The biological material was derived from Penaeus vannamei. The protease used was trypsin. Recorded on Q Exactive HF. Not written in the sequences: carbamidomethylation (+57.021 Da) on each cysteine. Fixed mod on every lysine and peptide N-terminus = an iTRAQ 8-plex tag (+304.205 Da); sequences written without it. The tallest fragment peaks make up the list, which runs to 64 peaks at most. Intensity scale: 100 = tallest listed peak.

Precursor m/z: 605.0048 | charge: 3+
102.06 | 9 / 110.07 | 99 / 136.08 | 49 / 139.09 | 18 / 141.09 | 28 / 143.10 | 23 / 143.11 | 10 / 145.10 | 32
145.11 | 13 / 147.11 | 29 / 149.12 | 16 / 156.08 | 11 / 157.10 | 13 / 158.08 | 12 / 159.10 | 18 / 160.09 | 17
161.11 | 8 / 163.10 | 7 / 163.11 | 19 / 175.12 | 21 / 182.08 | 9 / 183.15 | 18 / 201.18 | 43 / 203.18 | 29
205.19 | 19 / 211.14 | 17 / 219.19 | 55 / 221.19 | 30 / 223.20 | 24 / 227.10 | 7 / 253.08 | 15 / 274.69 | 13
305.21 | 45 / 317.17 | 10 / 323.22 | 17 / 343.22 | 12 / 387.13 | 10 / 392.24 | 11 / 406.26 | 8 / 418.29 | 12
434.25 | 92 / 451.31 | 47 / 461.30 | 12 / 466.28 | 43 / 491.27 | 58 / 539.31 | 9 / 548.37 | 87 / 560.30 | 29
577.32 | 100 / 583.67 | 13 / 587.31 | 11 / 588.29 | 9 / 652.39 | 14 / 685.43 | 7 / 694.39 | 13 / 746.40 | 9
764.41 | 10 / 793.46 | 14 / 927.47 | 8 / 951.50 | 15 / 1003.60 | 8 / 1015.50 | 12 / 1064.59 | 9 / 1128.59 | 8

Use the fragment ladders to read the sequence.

Precursor m/z = 605.0048, charge = 3+, neutral mass = 1811.993 Da.

Reading the y ions from the C-terminus, with water plus a proton (19.018) as the start:
y1 451.31: +432.29 = K(+304.21)
y2 548.37: +97.06 = P
y3 685.43: +137.06 = H
From the last y ion to the whole peptide (MH+): 1127.57 = an unread stretch

From a start of one proton (1.007), the b ions read from the N-terminal end:
b1 392.24: +391.23 = S with the terminal +304.21
b2 539.31: +147.07 = F
b3 652.39: +113.08 = L/I
b? 1015.50: +363.11 = an unread stretch
b? 1128.59: +113.09 = L/I
Taking water and the last b ion from MH+ leaves 666.40 = an unread stretch

These singly charged ions give only part of the sequence: SFL<gap 363.11>LHPK. Each L may be isoleucine.

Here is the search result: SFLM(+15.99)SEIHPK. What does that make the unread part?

The gap of 363.11 is M(+15.99)SE, calculated 363.110.
Peptide mass: 1812.007 Da (calculated).

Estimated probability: 0.99
Interpreted peaks:
102.06 imm E
110.07 imm H
274.69 y2++
305.21 whole tag
343.22 y3++
392.24 b1
451.31 y1
539.31 b2
548.37 y2
583.67 precursor-CH4SO+++
652.39 b3
685.43 y3
951.50 b6-CH4SO
1015.50 b6
1064.59 b7-CH4SO
1128.59 b7